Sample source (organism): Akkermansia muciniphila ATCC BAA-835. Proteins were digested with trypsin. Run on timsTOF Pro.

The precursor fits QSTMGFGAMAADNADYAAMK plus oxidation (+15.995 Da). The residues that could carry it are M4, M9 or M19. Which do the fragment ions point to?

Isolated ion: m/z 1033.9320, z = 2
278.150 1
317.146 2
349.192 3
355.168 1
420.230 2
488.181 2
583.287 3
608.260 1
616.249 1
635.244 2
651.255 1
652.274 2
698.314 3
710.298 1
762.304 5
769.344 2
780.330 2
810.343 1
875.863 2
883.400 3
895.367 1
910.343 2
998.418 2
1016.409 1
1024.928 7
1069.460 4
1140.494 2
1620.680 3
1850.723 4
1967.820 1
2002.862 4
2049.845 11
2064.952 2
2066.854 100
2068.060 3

The peptide is QSTMGFGAM[Oxidation]AADNADYAAMK; the site is M9. ion(s): b(6) at 652.274, b(8) at 780.330 and y(16)^2+ at 810.343 | fits: M9 | does not fit: M4. The ion evidence from y(3) at 349.192, y(6) at 698.314 and b(11) at 1069.460 matches a modified M9 and not a modification on M19.

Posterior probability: 99%
Assigned peaks: y(2) at 278.150; b(3) at 317.146; y(3) at 349.192; y(4) at 420.230; b(5)-NH3 at 488.181; y(5) at 583.287; b(6)-NH3 at 635.244; b(6) at 652.274; y(6) at 698.314; y(7) at 769.344; b(8) at 780.330; y(16)^2+ at 810.343; y(17)^2+ at 875.863; y(8) at 883.400; b(9)-NH3 at 910.343; b(10) at 998.418; parent-H2O^2+ at 1024.928; b(11) at 1069.460; y(11) at 1140.494; parent at 2066.854